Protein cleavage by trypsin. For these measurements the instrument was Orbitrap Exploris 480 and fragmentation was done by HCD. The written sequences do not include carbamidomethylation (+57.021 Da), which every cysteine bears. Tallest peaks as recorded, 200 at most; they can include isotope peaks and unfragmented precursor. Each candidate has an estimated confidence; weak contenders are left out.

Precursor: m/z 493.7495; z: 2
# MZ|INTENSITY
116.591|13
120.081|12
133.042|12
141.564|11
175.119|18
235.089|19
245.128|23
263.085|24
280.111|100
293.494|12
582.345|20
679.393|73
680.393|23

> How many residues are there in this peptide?
7 residues.

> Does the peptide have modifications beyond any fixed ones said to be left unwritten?
The answer is no.

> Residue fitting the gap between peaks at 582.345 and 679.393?
With a residue mass of 97.053, proline (P) matches the gap of 97.048.

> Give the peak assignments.
175.119 (y1 +R); 582.345 (y4 +FIF); 679.393 (y5 +P); 133.042 (a1); 280.111 (a2); 245.128 (internal-FP); 120.081 (immonium F); 680.393 (y5 13C)

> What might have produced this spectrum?
CFPFIFR, highly likely

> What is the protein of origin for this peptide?
Fused malic enzyme oxidoreductase phosphotransacetylase (maeB1, Q1LIV8), residues 425 to 431.